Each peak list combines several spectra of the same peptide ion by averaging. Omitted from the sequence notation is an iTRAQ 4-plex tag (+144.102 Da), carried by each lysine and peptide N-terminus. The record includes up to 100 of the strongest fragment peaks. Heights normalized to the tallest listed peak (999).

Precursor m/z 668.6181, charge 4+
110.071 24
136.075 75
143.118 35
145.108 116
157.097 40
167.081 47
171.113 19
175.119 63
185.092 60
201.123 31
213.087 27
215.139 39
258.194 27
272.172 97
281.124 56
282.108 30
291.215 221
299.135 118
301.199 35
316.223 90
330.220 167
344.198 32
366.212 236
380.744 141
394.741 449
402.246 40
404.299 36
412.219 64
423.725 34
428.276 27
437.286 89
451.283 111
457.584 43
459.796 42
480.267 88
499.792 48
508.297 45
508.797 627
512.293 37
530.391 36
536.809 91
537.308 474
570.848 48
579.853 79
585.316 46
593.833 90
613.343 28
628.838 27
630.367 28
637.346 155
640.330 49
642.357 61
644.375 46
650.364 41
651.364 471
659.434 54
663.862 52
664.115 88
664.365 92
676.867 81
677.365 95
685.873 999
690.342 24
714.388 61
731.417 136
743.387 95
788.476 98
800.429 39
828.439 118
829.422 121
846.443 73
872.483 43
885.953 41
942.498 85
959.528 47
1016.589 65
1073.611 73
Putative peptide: LKEELDGIDPSNIIDTTTRPR [0.99]
Formula: C109[13C]6H195N31[15N]2O39; Calculated mass: 2670.4432 Da; Explained intensity: 82%; Backbone bonds with an ion: 17 of 20; Order not shown by the fragments: I8-D9, S11-N12
Ions assigned:
685.87	y12^2
508.80	b6^2
537.31	b7^2
651.36	b9^2
394.74	b4^2
366.21	y6^2
330.22	b3^2
637.35	y11^2
731.42	y6
829.42	y7-NH3
828.44	y15^2
299.14	int. PSN
145.11	intact tag
451.28	b5^2
788.48	b4
272.17	y2
677.37	y12-NH3^2
664.37	parent-NH3^4
536.81	y9^2
480.27	y8^2
664.12	parent-H2O^4
942.50	y17^2
676.87	y12-H2O^2
846.44	y7
1073.61	b7
1016.59	b6
412.22	int. PSNI
175.12	y1
642.36	b9-H2O^2
714.39	y6-NH3
185.09	int. PS
281.12	int. PSN-H2O
659.43	b3
640.33	int. PSNIID
499.79	b6-H2O^2
959.53	y8
167.08	int. PS-H2O
644.38	int. KEEL
457.58	y12^3
885.95	y16^2
402.25	int. KE
157.10	int. PS-CO
800.43	b12^2
512.29	y4-NH3
530.39	b2
143.12	int. GI-CO
423.73	y7^2
630.37	y5
613.34	y5-NH3
213.09	int. DP
428.28	y3
258.19	b1
628.84	y11-NH3^2
171.11	int. GI

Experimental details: Species sampled: Plasmodium falciparum. Fragmentation method: HCD.